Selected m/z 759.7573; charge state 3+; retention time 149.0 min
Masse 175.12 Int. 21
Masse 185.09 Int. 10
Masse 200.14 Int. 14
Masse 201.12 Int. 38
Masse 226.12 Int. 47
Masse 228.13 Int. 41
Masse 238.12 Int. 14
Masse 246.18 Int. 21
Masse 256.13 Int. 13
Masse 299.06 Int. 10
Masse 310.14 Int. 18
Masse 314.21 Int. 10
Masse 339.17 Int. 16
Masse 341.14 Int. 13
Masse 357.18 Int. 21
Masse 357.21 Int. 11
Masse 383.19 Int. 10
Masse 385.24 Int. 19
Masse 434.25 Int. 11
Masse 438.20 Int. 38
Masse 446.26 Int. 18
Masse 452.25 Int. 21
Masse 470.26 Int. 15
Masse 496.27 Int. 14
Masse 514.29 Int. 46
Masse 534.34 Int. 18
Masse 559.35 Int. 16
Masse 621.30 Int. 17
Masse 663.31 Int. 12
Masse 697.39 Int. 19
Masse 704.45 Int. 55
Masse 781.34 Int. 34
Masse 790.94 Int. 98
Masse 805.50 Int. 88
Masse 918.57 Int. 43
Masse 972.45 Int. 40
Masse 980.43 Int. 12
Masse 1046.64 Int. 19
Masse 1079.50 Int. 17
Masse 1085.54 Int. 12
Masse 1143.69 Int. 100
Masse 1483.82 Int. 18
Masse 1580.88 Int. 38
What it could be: {"VQPSATLPPDQPQITGLVLFR": "99%"}
Modified residues: none; Molecular formula: C104H169N27O30; Matched intensity: 68%; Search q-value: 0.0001; Protein's organism: Mus musculus; Measured neutral mass: 2276.250 Da; Residues the ladder does not order: V1-Q2, P3-L7, P9-Q11, G16-L17, V18-F20
Peaks accounted for: y1 175.12, y4 534.34, y6 704.45, y7 805.50, y8 918.57, y9 1046.64, y10 1143.69, y13 1483.82, y14 1580.88, y14^2 790.94, b2 228.13, b7 697.39, a2 200.14, int(PS) 185.09, int(QP) 226.12, int(PSA-H2O) 238.12, int(PSA) 256.13, int(PPD) 310.14, int(PDQ) 341.14, int(PSAT) 357.18, int(ITGL) 385.24, int(PPDQ) 438.20, int(PSATL) 470.26, int(PPDQPQ) 663.31

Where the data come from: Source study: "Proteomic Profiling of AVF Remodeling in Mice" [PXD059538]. Origin (species): Mus musculus. Saline-perfused IVC tissue flash-frozen, lysed in RIPA buffer, homogenized on ice, enzymatically digested; LC-MS/MS on Q Exactive HF. Conditions of this sample: material: inferior vena cava tissue; time: postoperative day 7. The sample was digested using trypsin. The experiment used Q Exactive HF as its mass spectrometer.